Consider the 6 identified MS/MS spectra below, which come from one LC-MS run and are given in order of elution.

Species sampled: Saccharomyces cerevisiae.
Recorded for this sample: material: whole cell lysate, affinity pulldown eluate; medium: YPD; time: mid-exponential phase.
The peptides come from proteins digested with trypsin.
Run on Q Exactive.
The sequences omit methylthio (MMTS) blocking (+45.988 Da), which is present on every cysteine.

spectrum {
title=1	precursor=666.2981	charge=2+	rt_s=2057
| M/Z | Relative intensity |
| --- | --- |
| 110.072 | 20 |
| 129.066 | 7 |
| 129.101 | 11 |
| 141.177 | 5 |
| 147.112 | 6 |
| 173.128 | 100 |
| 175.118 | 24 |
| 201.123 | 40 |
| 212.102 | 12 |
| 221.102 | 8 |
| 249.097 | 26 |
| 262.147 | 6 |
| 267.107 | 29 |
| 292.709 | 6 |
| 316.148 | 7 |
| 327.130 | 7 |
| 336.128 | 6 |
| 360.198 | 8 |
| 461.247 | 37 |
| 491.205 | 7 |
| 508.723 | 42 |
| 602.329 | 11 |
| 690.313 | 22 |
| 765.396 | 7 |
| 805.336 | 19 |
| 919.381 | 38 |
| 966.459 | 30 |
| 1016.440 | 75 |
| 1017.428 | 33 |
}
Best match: SLDPNDNN[Deamidated]TANR
Certainty: 90%
Also possible: SLDPNDN[Deamidated]NTANR, probability 5%
Same sequence; the site is what is uncertain.
Elemental formula: C51H82N18O24
Monoisotopic mass: 1330.5749 Da
Protein match: Ubiquitin-conjugating enzyme E2 1 (UBC1, P21734)
Protein's organism: Saccharomyces cerevisiae
Residues whose order the peaks leave open: S1-L2, N7-N8, A10-N11
Interpreted peaks (best match): a2+ 173.128 | y9+ 1016.440 | y9++ 508.723 | b2+ 201.123 | y8+ 919.381 | y4+ 461.247 | y1+ 175.118 | y6+ 690.313 | y7+ 805.336 | internal PN 212.102 | y3+ 360.198 | internal DPN 327.130 | b3+ 316.148

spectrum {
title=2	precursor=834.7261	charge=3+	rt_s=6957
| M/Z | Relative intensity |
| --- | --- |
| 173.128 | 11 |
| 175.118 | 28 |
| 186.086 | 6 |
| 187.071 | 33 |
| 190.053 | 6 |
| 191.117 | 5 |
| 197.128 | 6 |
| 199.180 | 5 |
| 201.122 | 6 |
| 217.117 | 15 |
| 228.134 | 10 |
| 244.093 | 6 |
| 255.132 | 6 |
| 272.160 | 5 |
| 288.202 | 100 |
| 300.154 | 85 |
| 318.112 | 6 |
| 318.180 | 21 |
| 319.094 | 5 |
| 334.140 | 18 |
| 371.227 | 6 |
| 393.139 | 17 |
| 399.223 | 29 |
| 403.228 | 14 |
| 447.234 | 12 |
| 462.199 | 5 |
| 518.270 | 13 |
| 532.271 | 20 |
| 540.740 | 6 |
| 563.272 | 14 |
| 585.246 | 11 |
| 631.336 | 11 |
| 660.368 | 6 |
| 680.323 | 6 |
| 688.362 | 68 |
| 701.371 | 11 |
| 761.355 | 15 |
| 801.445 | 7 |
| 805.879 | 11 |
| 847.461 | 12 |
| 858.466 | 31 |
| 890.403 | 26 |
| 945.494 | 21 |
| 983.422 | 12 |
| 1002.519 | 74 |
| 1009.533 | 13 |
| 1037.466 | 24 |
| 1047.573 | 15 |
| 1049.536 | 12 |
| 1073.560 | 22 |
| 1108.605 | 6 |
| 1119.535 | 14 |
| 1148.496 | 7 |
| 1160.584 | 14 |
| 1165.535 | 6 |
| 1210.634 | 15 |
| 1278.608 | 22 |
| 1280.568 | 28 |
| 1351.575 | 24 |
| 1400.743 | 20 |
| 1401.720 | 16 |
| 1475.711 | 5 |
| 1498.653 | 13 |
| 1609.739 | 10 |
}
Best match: DALVYNDYAGSGNSAGSGLGVEDIR via the M+2 peak
Certainty: 98%
Elemental formula: C105H162N30O41
Monoisotopic mass: 2499.1514 Da
Protein match: SAGA complex/transcription factor TFIID complex subunit TAF9 (TAF9, Q05027)
Protein's organism: Saccharomyces cerevisiae
Residues whose order the peaks leave open: D1-A2, Y5-A9, G10-N13
Interpreted peaks: y2+ 288.202 | b3+ 300.154 | y10+ 1002.519 | y6+ 688.362 | b2+ 187.071 | y8+ 858.466 | b4+ 399.223 | y1+ 175.118 | y11+ 1073.560 | y9+ 945.494 | y4+ 532.271 | internal YND 393.139 | y12+ 1160.584 | y3+ 403.228 | b15+ 1498.653 | y5+ 631.336 | internal GLG 228.134 | y7+ 801.445 | a4+ 371.227 | y16+ 1475.711 | a3+ 272.160

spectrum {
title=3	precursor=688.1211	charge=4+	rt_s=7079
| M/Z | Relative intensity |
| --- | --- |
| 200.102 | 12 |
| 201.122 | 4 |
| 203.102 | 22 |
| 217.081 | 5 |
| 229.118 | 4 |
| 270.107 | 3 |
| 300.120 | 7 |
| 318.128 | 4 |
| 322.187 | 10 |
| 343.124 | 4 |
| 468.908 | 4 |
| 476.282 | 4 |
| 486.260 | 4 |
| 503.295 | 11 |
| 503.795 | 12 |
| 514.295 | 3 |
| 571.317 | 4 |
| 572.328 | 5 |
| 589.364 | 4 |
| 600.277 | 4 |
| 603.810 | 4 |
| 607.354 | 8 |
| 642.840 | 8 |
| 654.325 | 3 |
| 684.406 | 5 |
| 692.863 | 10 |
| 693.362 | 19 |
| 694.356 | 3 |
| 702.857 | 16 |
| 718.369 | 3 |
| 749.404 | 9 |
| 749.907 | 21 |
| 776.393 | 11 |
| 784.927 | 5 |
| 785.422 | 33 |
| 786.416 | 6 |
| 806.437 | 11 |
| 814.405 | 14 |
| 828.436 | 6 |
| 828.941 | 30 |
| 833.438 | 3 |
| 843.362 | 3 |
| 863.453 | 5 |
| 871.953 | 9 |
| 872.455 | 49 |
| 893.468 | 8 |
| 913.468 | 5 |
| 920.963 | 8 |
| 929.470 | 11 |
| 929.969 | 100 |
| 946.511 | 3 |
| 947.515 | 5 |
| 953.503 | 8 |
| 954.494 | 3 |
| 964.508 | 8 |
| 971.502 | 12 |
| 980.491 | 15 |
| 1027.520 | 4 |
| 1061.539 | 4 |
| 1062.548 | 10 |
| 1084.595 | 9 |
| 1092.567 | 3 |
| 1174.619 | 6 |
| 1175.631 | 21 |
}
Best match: KQNTVIADTLIFPTNQASPHHIFR via the M+1 peak
Certainty: 99%
Elemental formula: C124H194N36O35
Monoisotopic mass: 2747.4507 Da
Protein match: NADP-dependent 3-hydroxy acid dehydrogenase (YMR226C, Q05016)
Protein's organism: Saccharomyces cerevisiae
Residues whose order the peaks leave open: K1-V5, A7-T9, P19-H20, H21-I22, F23-R24
Interpreted peaks: b15++ 828.941 | y12++ 702.857 | b9+ 971.502 | y6+ 806.437 | y13++ 776.393 | y2+ 322.187 | b10+ 1084.595 | y8+ 964.508 | b9-H2O+ 953.503 | y7+ 893.468 | y4+ 572.328 | b6+ 684.406 | b9++ 486.260 | y12+++ 468.908 | y10++ 603.810 | b5+ 571.317 | y9+ 1092.567 | y11++ 654.325 | b9-NH3+ 954.494

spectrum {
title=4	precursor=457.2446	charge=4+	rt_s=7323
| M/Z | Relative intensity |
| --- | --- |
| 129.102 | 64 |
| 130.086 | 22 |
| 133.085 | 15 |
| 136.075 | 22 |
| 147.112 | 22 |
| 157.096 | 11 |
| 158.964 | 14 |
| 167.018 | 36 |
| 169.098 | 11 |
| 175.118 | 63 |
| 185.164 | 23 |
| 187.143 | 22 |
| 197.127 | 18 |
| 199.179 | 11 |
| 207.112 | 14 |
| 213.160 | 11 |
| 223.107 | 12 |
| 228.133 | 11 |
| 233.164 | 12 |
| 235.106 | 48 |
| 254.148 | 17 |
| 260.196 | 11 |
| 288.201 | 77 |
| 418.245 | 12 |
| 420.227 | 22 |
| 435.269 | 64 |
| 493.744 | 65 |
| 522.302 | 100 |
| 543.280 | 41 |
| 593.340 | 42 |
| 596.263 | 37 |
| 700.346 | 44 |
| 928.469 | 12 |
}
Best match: FGVKNGVHM[Oxidation]VFASFIR via the M+1 peak
Certainty: 99%
Elemental formula: C85H129N23O20S
Monoisotopic mass: 1823.9505 Da
Protein match: Pyruvate kinase 1 (CDC19, P00549)
Protein's organism: Saccharomyces cerevisiae
Residues whose order the peaks leave open: F1-H8
Interpreted peaks: y4+ 522.302 | y2+ 288.201 | b9++ 493.744 | internal GV-CO 129.102 | y3+ 435.269 | y1+ 175.118 | internal SF 235.106 | y5+ 593.340 | b10++ 543.280 | b8++ 420.227 | internal SF-CO 207.112 | y3-NH3+ 418.245 | internal GV 157.096

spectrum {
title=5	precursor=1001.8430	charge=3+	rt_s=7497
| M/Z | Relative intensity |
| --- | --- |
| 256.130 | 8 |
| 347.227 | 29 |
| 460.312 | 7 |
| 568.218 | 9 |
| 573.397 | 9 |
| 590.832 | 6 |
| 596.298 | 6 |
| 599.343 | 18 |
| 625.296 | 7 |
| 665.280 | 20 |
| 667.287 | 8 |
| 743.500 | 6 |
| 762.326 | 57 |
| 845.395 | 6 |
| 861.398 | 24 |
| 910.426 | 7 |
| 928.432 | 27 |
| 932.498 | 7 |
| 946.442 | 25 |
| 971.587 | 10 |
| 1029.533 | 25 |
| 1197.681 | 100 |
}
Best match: PSAISSASSGTPPPPEEDVPENNGILISIK
Certainty: 90%
Elemental formula: C130H211N33O48
Monoisotopic mass: 3002.5084 Da
Protein match: Coatomer subunit delta (RET2, P43621)
Protein's organism: Saccharomyces cerevisiae
Residues whose order the peaks leave open: P1-A3, I4-G10, P14-V19, P20-E21, G24-I25, S28-K30
Interpreted peaks: y11+ 1197.681 | y3+ 347.227 | b11-H2O+ 928.432 | y19++ 1029.533 | b11+ 946.442 | internal PPPEED 665.280 | y11++ 599.343 | y9+ 971.587 | y5+ 573.397 | b3+ 256.130 | internal PPEEDV 667.287 | y17++ 932.498 | y4+ 460.312 | internal PENNGI 625.296 | b7-H2O+ 596.298 | y11-NH3++ 590.832 | b10+ 845.395 | y7+ 743.500

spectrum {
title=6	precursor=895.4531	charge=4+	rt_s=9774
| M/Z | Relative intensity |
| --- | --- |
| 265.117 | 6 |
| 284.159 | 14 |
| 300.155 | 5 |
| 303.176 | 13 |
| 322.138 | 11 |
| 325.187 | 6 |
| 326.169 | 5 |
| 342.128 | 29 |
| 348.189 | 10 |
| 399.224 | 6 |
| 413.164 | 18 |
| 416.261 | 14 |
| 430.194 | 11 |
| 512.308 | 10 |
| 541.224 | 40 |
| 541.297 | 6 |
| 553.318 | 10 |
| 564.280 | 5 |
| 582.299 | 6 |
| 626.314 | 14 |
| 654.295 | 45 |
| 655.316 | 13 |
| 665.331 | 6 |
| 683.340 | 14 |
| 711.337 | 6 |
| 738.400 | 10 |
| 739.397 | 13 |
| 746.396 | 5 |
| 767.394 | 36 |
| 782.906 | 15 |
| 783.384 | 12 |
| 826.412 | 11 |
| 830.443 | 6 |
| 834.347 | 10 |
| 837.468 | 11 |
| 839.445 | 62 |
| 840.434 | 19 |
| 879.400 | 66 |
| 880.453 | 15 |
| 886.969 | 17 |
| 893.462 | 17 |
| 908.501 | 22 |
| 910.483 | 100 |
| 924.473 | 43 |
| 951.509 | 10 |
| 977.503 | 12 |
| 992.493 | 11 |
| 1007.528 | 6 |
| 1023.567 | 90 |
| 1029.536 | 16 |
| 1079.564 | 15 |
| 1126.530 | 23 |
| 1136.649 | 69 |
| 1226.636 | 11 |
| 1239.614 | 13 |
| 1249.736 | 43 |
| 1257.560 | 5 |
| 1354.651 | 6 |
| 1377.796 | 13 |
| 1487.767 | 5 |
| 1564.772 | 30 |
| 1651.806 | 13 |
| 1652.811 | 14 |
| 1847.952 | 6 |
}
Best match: TYGFLTPNLWAEQPLPVSPLDIYSDEASAQKK
Certainty: 90%
Elemental formula: C165H248N38O51
Monoisotopic mass: 3577.7981 Da
Protein match: Small ribosomal subunit protein uS5 (RPS2, P25443)
Protein's organism: Saccharomyces cerevisiae
Residues whose order the peaks leave open: T1-Y2, F4-L5, P7-L9, W10-Q13, P14-L15, P16-V17, P19-L20, Y23-K32
Interpreted peaks: y17++ 924.473 | y14+ 1564.772 | y10+ 1126.530 | y19++ 1029.536 | y14++ 782.906 | y15+ M+1 1652.811 | b6+ 683.340 | y11+ 1239.614 | y15+ 1651.806 | y15++ 826.412 | b3+ 322.138 | b9+ 1007.528 | y17+ 1847.952 | b2+ 265.117 | b5+ 582.299 | b6-H2O+ 665.331 | y12+ 1354.651 | b5-H2O+ 564.280